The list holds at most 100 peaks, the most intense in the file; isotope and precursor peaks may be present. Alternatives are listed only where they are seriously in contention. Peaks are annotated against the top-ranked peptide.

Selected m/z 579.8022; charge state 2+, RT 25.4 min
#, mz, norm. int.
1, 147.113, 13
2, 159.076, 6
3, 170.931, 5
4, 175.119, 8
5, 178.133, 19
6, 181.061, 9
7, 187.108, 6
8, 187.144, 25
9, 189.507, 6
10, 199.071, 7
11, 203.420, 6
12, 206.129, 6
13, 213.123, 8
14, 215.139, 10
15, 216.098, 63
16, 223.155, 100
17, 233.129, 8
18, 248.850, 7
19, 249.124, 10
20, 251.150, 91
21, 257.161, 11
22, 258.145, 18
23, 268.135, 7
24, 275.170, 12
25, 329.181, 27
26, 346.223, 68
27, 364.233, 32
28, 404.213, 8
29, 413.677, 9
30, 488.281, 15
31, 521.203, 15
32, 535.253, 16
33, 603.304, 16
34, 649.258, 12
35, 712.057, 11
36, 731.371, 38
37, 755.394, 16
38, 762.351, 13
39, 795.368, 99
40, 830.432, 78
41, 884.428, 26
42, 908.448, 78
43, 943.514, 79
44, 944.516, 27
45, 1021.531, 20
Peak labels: 147.113 y1, 223.155 a2, 251.150 b2, 257.161 y2-H2O, 258.145 y2-NH3, 275.170 y2, 346.223 b3-H2O, 364.233 b3, 404.213 y3, 521.203 int. PYME, 535.253 y4, 755.394 b6, 795.368 y6, 884.428 b7, 908.448 y7, 1021.531 y8
Match: HIIPYMEQK
How sure: very high, 99%
Runners-up: n/a
Formula: C53H83N13O14S
Monoisotopic mass: 1157.5903 Da
Error: -0.4 ppm
Backbone bonds with an ion: 7 of 8
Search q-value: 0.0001
Apparently also in the isolation window: SQIVQDELAR, charge 2, m/z 579.81; its peaks: 175.119 y1, 216.098 b2, 329.181 b3, 488.281 y4, 603.304 y5, 731.371 y6, 830.432 y7, 943.514 y8

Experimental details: The biological source of the sample is Arabidopsis thaliana. Experimental condition: strain: PSB-D; material: cell suspension culture. Proteins were digested with trypsin. Spectra were acquired on Q Exactive.